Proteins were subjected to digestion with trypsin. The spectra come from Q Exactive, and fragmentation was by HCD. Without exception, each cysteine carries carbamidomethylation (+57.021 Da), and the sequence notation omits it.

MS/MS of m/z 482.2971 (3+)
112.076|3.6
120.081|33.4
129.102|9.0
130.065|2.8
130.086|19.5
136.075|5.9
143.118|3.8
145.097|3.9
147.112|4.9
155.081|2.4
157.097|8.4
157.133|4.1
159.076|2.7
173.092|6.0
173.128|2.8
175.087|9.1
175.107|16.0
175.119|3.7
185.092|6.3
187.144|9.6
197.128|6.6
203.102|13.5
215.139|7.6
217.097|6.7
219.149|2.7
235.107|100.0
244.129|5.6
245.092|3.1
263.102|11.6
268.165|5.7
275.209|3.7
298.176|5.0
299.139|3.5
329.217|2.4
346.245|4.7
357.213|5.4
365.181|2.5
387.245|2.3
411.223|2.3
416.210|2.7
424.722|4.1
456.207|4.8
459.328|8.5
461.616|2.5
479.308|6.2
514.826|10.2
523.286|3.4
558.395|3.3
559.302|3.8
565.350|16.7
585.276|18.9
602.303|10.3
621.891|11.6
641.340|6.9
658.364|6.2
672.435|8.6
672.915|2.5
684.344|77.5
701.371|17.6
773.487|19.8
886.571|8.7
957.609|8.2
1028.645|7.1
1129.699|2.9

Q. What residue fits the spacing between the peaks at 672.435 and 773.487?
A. The separation is 101.052, consistent with threonine (T) at residue mass 101.048.

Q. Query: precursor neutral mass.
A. First m/z − 1.00728, then × 3: 1443.869 Da.

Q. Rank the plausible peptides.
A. TTLTAAITNVLAKK
Reliability: 0.99
Close rivals: none found

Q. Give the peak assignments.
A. {"129.10": "y1-H2O", "130.09": "y1-NH3", "147.11": "y1", "175.11": "a2", "185.09": "b2-H2O", "203.10": "b2", "244.13": "internal TAA", "275.21": "y2", "298.18": "b3-H2O", "329.22": "y3-NH3", "346.25": "y3", "357.21": "internal LTAA", "387.25": "y7(2+)", "459.33": "y4", "479.31": "y9(2+)", "514.83": "y10(2+)", "558.40": "y5", "559.30": "b6", "565.35": "y11(2+)", "621.89": "y12(2+)", "672.44": "y6", "773.49": "y7", "886.57": "y8", "957.61": "y9", "1028.65": "y10", "1129.70": "y11"}

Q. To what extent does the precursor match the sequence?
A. A theoretical m/z of 482.2960 puts the error at +2.3 ppm.

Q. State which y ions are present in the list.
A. y1, y2, y3, y4, y5, y6, y7, y8, y9, y10, y11 and y12.